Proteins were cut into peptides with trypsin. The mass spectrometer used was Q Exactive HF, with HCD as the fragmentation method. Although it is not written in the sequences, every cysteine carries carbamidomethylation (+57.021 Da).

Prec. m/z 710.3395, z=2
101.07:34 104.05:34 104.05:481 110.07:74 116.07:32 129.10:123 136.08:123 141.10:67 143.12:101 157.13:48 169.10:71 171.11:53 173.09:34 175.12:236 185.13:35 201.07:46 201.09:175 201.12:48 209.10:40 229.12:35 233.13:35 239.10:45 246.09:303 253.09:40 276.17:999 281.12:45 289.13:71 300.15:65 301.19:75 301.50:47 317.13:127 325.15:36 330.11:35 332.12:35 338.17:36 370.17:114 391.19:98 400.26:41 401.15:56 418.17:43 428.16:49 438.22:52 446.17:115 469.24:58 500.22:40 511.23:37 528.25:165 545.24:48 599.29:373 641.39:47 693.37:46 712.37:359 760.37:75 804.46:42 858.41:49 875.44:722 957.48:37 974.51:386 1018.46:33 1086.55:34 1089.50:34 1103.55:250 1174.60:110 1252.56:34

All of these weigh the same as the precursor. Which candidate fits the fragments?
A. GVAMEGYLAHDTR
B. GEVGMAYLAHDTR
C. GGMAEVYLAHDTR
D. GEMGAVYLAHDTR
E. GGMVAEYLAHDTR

The answer is C, GGMAEVYLAHDTR.

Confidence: firm
Ion assignments:
175.12,y1
276.17,y2
391.19,y3
528.25,y4
599.29,y5
712.37,y6
875.44,y7
438.22,y7++
974.51,y8
1103.55,y9
246.09,b3
317.13,b4
446.17,b5
545.24,b6
511.23,y4-NH3
858.41,y7-NH3
957.48,y8-NH3
428.16,b5-H2O
289.13,a4
418.17,a5
157.13,int. LA-CO
173.09,int. AE-CO
185.13,int. LA
201.09,int. AE
201.12,int. EV-CO
209.10,int. AH
229.12,int. EV
253.09,int. HD
300.15,int. AEV
104.05,imm. M
110.07,imm. H
136.08,imm. Y